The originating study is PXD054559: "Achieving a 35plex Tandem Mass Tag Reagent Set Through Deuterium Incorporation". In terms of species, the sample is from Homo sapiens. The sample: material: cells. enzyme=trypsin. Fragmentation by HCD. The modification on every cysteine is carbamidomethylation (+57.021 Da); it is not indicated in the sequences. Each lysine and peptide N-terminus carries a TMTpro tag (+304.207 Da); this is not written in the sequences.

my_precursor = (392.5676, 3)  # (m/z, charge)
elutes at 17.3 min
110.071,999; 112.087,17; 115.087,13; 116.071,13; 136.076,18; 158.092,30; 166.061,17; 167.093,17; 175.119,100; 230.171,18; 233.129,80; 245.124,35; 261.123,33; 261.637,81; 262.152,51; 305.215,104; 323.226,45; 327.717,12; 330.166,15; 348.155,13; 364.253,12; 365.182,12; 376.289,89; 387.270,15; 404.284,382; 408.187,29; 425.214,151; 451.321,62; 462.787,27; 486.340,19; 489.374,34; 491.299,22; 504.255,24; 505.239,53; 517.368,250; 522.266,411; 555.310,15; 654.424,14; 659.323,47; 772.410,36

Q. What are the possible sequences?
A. VIHPYSR
Certainty: 99%

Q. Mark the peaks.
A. {"175.119": "y1", "262.152": "y2", "425.214": "y3", "522.266": "y4", "261.637": "y4++", "659.323": "y5", "330.166": "y5++", "772.410": "y6", "404.284": "b1", "517.368": "b2", "654.424": "b3", "327.717": "b3++", "158.092": "y1-NH3", "245.124": "y2-NH3", "408.187": "y3-NH3", "504.255": "y4-H2O", "505.239": "y4-NH3", "376.289": "a1", "489.374": "a2", "233.129": "PY-CO internal", "261.123": "PY internal", "348.155": "PYS internal", "110.071": "Imm-H", "112.087": "Imm-R-NH3", "136.076": "Imm-Y", "305.215": "whole tag"}

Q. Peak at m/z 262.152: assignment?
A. That's y2 at m/z 262.152, in other words the last 2 residues (SR), charge 1+.

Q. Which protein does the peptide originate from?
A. Translation machinery-associated protein 16 (TMA16, Q96EY4), residues 16 to 22.

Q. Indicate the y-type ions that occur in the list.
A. y1, y2, y3, y4, y5 and y6.

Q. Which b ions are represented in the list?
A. b1, b2 and b3.